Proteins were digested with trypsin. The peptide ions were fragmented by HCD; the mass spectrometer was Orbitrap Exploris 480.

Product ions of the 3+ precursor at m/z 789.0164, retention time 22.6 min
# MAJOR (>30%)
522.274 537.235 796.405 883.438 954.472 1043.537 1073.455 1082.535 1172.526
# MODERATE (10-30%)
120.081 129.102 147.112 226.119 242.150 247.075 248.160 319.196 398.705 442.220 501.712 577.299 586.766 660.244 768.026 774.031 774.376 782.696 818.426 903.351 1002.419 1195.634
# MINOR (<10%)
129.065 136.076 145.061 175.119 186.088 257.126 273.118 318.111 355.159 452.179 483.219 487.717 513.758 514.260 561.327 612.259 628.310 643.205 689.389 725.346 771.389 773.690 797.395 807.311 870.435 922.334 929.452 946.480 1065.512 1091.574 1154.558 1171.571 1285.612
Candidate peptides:
- MDAGGNNFDSGQQPQEQELATK [99%]
Elemental formula: C96H149N29O39S
Theoretical neutral mass: 2364.0288 Da
Intensity explained: 37%
Matched peaks: 147.112 (y1); 248.160 (y2); 319.196 (y3); 561.327 (y5); 689.389 (y6); 818.426 (y7); 946.480 (y8); 1043.537 (y9); 522.274 (y9 2+); 247.075 (b2); 318.111 (b3); 660.244 (b7); 807.311 (b8); 922.334 (b9); 129.102 (y1-H2O); 929.452 (y8-NH3); 513.758 (y9-NH3 2+); 1154.558 (y10-NH3); 577.299 (y10-H2O 2+); 643.205 (b7-NH3); 186.088 (internal AGG); 273.118 (internal SGQ); 355.159 (internal PQE); 483.219 (internal QPQE); 612.259 (internal PQEQE); 725.346 (internal PQEQEL); 120.081 (imm F); 514.260 (y9-NH3 2+ isotope)